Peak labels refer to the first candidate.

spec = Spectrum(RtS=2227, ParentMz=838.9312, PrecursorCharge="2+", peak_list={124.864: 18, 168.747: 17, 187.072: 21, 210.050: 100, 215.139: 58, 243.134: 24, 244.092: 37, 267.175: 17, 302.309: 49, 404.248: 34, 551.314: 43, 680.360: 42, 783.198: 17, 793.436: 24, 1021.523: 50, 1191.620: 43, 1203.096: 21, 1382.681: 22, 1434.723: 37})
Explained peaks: 404.248 (y4), 551.314 (y5), 680.360 (y6), 793.436 (y7), 1021.523 (y9), 1191.620 (y11), 1434.723 (y14), 243.134 (b2), 215.139 (a2), 187.072 (internal-EG), 244.092 (internal-EGG)
Shortlist:
1. IEGGEGINNIEFGSIK	probable
Mods: none
Mass error: +3.7 ppm
Bonds covered: 7 of 15
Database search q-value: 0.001
Neutral mass: 1675.848 Da
Order not shown by the fragments: I1-E2, G3-E5, G6-I7, G13-K16

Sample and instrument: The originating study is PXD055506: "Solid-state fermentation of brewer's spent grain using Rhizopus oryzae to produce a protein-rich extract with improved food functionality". Organisms in this study: Hordeum vulgare and Rhizopus arrhizus. Digestion protease: trypsin. Instrument: Q Exactive HF (fragmentation by HCD).